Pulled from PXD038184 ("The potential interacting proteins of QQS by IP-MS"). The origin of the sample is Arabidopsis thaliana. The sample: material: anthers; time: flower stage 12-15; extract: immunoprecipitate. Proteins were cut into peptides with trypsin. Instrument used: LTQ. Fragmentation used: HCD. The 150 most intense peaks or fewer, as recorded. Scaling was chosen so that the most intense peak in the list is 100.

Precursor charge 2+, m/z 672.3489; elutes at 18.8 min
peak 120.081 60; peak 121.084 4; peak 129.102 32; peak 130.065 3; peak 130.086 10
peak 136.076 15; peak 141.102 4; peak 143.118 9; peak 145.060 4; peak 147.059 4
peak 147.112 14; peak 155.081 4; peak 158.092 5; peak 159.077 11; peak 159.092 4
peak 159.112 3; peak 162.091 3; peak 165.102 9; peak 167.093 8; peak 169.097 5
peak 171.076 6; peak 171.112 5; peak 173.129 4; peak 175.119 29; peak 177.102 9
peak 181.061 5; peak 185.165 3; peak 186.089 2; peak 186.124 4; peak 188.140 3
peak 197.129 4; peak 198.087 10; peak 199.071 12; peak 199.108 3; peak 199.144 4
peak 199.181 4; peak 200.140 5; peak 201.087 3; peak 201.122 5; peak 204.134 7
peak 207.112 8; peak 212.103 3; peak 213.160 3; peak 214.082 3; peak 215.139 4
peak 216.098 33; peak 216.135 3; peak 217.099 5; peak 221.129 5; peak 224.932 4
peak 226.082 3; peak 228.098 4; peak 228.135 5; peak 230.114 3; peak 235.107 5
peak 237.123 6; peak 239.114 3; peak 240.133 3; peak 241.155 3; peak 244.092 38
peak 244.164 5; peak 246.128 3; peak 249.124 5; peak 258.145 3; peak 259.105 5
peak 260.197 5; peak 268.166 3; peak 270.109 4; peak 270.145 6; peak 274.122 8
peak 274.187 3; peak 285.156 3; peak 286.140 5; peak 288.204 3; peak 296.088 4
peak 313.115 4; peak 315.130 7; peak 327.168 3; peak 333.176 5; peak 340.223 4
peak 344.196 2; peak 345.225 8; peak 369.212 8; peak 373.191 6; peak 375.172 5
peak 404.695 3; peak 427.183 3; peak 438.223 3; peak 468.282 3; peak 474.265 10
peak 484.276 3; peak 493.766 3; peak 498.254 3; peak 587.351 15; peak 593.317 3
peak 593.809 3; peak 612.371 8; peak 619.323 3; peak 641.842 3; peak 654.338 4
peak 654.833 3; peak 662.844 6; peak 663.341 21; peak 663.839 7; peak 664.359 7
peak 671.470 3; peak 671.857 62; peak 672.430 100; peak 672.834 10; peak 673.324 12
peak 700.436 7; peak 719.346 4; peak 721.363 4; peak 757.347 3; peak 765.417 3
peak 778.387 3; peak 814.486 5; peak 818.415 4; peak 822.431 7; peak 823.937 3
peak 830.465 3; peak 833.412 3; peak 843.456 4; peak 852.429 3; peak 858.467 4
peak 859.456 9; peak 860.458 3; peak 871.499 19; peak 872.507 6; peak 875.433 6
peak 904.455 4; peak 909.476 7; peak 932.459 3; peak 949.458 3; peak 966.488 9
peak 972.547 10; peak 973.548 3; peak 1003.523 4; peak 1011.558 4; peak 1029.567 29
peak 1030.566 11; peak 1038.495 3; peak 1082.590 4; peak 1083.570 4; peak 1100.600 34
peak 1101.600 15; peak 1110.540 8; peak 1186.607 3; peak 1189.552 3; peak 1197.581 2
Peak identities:
ion	m/z
y1	175.119
y2	274.187
y3	345.225
y4	474.265
y5	587.351
y6	700.436
y7	814.486
y8	871.499
y9	972.547
y10	1029.567
y11	1100.600
b2	244.092
b3	315.130
b8	757.347
y1-NH3	158.092
y10-H2O	1011.558
y11-H2O	1082.590
y11-NH3	1083.570
b2-H2O	226.082
a2	216.098
precursor-H2O++	663.341
internal AGT-H2O	212.103
internal AGT	230.114
internal GNI	285.156
a2 M+1	217.099
precursor-H2O++ M+1	663.839
y8 M+1	872.507
y9 M+1	973.548
y10 M+1	1030.566
y11 M+1	1101.600
Candidates:
#1 (cam)-GEAGTGNIIEAVR - tentative
#2 GE(cam)AGTGNIIEAVR - doubtful